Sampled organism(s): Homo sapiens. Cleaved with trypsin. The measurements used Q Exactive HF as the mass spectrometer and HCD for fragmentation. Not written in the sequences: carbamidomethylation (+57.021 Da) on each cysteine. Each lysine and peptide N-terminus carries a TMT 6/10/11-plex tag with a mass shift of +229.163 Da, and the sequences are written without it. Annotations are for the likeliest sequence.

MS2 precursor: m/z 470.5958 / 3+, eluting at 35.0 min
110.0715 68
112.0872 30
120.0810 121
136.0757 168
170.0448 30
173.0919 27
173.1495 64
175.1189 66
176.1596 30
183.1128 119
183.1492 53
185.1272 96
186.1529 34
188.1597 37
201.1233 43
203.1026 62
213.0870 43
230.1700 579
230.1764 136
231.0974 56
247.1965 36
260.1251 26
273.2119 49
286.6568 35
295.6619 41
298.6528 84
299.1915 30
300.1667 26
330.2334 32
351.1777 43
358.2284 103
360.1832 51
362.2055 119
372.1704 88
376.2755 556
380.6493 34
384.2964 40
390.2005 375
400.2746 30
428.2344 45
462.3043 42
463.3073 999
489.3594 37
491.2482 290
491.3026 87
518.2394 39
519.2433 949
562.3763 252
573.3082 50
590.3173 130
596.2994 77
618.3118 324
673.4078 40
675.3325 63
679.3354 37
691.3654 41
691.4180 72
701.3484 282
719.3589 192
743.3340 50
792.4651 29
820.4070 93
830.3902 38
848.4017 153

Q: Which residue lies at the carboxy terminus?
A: Lysine [K].

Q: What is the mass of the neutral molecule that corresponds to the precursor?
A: A neutral mass of 1408.766 Da follows from (m/z − 1.00728) × 3.

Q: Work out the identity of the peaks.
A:
ion	m/z
y1	376.2755
y2	463.3073
y3	562.3763
y4	691.4180
y5	792.4651
b1	390.2005
b2	519.2433
b3	618.3118
b4	719.3589
b5	848.4017
y4-H2O	673.4078
b4-H2O	701.3484
b5-H2O	830.3902
a1	362.2055
a2	491.2482
a3	590.3173
a4	691.3654
a5	820.4070
int. VT-H2O	183.1128
int. VT	201.1233
int. TE-CO	203.1026
int. TE-H2O	213.0870
int. TE	231.0974
intact tag	230.1700

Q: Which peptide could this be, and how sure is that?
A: CEVTEVSK
Estimated confidence: 99%

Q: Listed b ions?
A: b1, b2, b3, b4 and b5.

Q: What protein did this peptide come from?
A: Activator of 90 kDa heat shock protein ATPase homolog 1 (AHSA1, O95433), residues 56 to 63.